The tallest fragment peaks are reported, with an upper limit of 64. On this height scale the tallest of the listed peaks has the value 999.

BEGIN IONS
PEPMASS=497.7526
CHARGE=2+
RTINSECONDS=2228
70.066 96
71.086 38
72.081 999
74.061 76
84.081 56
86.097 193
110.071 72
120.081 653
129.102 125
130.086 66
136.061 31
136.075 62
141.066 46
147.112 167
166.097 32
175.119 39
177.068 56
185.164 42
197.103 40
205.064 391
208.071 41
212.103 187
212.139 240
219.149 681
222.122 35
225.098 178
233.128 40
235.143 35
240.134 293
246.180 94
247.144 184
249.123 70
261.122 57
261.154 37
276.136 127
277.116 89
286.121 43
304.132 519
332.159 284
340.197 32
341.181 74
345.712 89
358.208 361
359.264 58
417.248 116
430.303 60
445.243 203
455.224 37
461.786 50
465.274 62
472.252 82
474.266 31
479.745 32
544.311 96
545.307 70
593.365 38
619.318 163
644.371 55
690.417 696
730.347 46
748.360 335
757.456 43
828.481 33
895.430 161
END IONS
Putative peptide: VFEFNPNK
Match probability: 0.99
Precursor mass error: -1.3 ppm
Intensity explained: 49%
Backbone bonds with an ion: 7 of 7
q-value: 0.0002
Protein match: RNA exonuclease 4 (REX4, Q08237)
Protein positions: 82-89
Order not shown by the fragments: none
Fragment annotation: [(70.066, "Imm-P"), (72.081, "Imm-V"), (84.081, "Imm-K-NH3"), (120.081, "Imm-F"), (129.102, "y1-H2O"), (130.086, "y1-NH3"), (147.112, "y1"), (212.103, "internal NP"), (219.149, "a2"), (247.144, "b2"), (249.123, "internal FE-CO"), (261.154, "y2"), (277.116, "internal FE"), (340.197, "y3-H2O"), (341.181, "y3-NH3"), (358.208, "y3"), (455.224, "y4-NH3"), (472.252, "y4"), (619.318, "y5"), (730.347, "y6-H2O"), (748.360, "y6"), (895.430, "y7")]

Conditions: The specimen is from Saccharomyces cerevisiae. Conditions of this sample: strain: BY4741; material: cells; genotype: NAT3-protein A tagged; treatment: bait Nat3p (NatB); extract: IgG affinity purification of translating ribosomes (sel-TRAP). The protease here was trypsin. Instrument: Q Exactive; fragmentation: HCD.